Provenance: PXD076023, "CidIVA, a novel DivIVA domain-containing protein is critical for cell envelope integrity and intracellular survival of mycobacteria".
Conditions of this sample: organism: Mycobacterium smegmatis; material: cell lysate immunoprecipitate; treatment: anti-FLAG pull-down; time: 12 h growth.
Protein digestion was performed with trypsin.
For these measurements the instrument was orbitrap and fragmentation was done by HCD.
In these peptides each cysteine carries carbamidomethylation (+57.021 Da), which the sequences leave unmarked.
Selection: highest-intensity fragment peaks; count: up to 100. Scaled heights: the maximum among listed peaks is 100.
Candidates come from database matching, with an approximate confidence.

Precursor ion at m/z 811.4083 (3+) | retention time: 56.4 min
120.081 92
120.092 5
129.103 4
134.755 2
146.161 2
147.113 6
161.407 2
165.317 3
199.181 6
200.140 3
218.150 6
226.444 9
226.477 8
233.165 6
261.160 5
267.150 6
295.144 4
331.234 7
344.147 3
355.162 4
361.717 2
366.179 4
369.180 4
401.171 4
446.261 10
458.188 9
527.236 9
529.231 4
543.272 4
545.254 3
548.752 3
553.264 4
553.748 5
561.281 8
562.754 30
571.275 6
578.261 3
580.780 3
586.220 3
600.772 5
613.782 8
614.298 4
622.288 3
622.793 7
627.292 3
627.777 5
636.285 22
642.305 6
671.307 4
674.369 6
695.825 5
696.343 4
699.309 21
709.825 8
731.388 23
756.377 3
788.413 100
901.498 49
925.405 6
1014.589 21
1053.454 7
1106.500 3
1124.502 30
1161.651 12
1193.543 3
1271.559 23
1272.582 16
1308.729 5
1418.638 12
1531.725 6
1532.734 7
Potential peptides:
#1 GEFDHLPEQAFFLIGGLDDLAK: near certain, 99%
PTMs: none
Formula: C113H166N26O34
Theoretical neutral mass: 2431.2060 Da
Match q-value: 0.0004
Ion assignments:
- imm(F), 120.081
- y1-18, 129.103
- y1, 147.113
- y2-18, 200.140
- y2, 218.150
- int FL-28, 233.165
- int FL, 261.160
- int FF-28, 267.150
- int FF, 295.144
- y3, 331.234
- int LDD, 344.147
- int PEQ, 355.162
- int DHL, 366.179
- y4, 446.261
- b9^2, 527.236
- y5-18, 543.272
- b10-18^2, 553.748
- y5, 561.281
- b10^2, 562.754
- b5, 586.220
- b11-18^2, 627.292
- b11-17^2, 627.777
- b11^2, 636.285
- y6, 674.369
- b6, 699.309
- b12^2, 709.825
- y7, 731.388
- y8, 788.413
- y9, 901.498
- b8, 925.405
- y10, 1014.589
- b9, 1053.454
- b10-18, 1106.500
- b10, 1124.502
- y11, 1161.651
- b11, 1271.559
- y12, 1308.729
- b12, 1418.638
- b13, 1531.725
- b13 M+1, 1532.734